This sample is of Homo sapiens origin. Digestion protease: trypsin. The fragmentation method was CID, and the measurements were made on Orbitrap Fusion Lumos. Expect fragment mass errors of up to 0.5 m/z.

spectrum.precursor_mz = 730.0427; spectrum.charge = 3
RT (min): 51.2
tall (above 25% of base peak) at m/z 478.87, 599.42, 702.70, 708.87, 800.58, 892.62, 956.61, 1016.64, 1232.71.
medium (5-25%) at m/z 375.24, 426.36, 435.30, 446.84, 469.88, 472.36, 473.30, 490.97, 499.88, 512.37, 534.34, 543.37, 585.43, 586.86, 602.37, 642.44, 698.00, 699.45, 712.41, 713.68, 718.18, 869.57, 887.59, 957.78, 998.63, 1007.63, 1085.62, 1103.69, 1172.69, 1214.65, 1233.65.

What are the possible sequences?
(+229.16)-EIIGGTSESEPM(+15.99)LSHTVR (confidence 0.99)

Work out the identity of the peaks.
m/z 375.24: y3
m/z 512.37: y4
m/z 599.42: y5
m/z 712.41: y6
m/z 956.61: y8
m/z 478.87: y8²⁺
m/z 1085.62: y9
m/z 1172.69: y10
m/z 586.86: y10²⁺
m/z 472.36: b2
m/z 585.43: b3
m/z 642.44: b4
m/z 699.45: b5
m/z 800.58: b6
m/z 887.59: b7
m/z 1016.64: b8
m/z 1103.69: b9
m/z 1232.71: b10
m/z 1007.63: b17²⁺
m/z 534.34: y9-H2O²⁺
m/z 869.57: b7-H2O
m/z 1214.65: b10-H2O
m/z 998.63: b8-H2O or b17-H2O²⁺
m/z 957.78: y8 iso1
m/z 1233.65: b10 iso1

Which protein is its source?
ORC ubiquitin ligase 1 (OBI1, Q5W0B1), residues 67 to 84.

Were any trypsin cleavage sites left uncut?
Missed sites: 0.

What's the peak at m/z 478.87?
The peak at m/z 478.87 is y8²⁺: the last 8 residues (PMLSHTVR), charge 2+.

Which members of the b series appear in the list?
b2, b3, b4, b5, b6, b7, b8, b9, b10 and b17.